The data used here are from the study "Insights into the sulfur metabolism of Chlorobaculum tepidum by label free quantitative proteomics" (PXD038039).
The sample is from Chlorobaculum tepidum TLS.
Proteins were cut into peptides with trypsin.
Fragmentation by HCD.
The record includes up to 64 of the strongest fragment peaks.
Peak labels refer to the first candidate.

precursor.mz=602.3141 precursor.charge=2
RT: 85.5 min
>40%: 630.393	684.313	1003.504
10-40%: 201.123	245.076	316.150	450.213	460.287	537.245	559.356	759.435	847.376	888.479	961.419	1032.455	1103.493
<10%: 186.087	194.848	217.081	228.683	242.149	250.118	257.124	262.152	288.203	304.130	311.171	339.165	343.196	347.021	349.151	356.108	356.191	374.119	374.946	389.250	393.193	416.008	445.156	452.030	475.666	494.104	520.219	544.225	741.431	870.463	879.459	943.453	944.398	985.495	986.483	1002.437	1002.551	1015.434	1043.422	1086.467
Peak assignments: y2 at 288.203, y3 at 389.250, y4 at 460.287, y5 at 559.356, y6 at 630.393, y7 at 759.435, y8 at 888.479, y9 at 1003.504, b2 at 201.123, b3 at 316.150, y7-H2O at 741.431, y8-H2O at 870.463, y9-H2O at 985.495, y9-NH3 at 986.483, DE-CO internal at 217.081, DE internal at 245.076, AVAT internal at 343.196, DEE-H2O internal at 356.108, DEE internal at 374.119, DEEA internal at 445.156
Leading candidate: SIDEEAVATIR
P(correct): 99%
Mods: none
Elemental formula: C50H86N14O20
Calculated monoisotopic mass: 1202.6143 Da
Precursor mass error: -0.5 ppm
Intensity explained: 53%
Cleavages seen: 8 of 10
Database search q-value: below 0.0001
Organism: Chlorobaculum tepidum
Neutral mass: 1202.614 Da
Residues whose order the peaks leave open: S1-I2, I10-R11
Probable second peptide in the scan: VAANYFSGMSR (2+), giving b3 at 242.149, y2 at 262.152, b4 at 356.191, y3 at 393.193, y4 at 450.213, y5 at 537.245, y6 at 684.313, y7 at 847.376, y8 at 961.419, y9 at 1032.455, y10 at 1103.493